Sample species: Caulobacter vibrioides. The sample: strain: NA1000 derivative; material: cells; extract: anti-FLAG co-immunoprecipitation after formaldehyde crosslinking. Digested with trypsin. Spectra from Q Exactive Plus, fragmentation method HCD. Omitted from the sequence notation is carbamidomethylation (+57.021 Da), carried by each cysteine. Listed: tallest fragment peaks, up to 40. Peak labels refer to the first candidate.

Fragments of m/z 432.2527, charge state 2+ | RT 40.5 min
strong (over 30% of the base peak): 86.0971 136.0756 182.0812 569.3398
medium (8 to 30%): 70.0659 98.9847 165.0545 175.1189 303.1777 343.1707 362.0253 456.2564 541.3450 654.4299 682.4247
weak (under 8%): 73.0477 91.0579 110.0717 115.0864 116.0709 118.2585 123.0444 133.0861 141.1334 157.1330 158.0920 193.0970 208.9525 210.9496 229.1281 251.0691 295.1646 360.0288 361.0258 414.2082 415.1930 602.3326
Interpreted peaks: [(182.0812, "y1 +Y"), (295.1646, "y2 +L"), (343.1707, "b3 +RAD"), (456.2564, "b4 +I"), (569.3398, "b5 +L"), (682.4247, "b6 +L"), (541.3450, "a5"), (654.4299, "a6"), (86.0971, "imm(L/I)"), (136.0756, "imm(Y)")]
Likeliest peptide: RADILLY
Est. probability: 90%
Modified residues: none; Elemental formula: C40H66N10O11; Calculated monoisotopic mass: 862.4913 Da; Share of listed intensity explained: 65%; Bond coverage: 4 of 6; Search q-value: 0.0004; Order not shown by the fragments: R1-D3